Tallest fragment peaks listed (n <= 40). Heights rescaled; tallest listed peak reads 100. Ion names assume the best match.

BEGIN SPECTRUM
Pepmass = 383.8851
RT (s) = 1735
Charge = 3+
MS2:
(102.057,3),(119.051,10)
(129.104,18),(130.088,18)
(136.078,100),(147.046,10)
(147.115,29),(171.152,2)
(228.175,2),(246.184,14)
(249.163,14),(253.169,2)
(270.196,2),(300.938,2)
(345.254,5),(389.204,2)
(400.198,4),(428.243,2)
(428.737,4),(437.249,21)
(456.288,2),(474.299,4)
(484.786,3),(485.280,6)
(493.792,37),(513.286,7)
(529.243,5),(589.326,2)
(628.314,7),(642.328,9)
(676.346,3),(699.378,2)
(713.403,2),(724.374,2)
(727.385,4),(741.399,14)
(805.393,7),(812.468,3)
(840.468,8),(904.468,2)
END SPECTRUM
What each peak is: 147.12 y1 +K, 246.18 y2 +V, 345.25 y3 +V, 474.30 y4 +E, 589.33 y5 +D, 437.25 y7++ +RQ, 493.79 y8++ +L, 676.35 b5, 805.39 b6 +E, 904.47 b7 +V, 129.10 y1-H2O, 130.09 y1-NH3, 228.18 y2-H2O, 456.29 y4-H2O, 699.38 y6-H2O, 428.24 y7-H2O++, 428.74 y7-NH3++, 484.79 y8-H2O++, 485.28 y8-NH3++, 249.16 a2, 270.20 int(LR), 400.20 int(RQD), 513.29 int(LRQD), 529.24 int(RQDE), 102.06 immonium E, 136.08 immonium Y
Candidate peptides:
1. YLRQDEVVK (99%)
Elemental formula: C51H84N14O16
Error: +12.6 ppm
Explained intensity: 81%
Bonds covered: 7 of 8
Measured neutral mass: 1148.633 Da

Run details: Recorded for this sample: material: bacterial cells; medium: meat simulation medium; time: exponential growth phase. Protein cleavage by trypsin. Fragmentation was carried out by HCD, with Q Exactive HF-X as the instrument.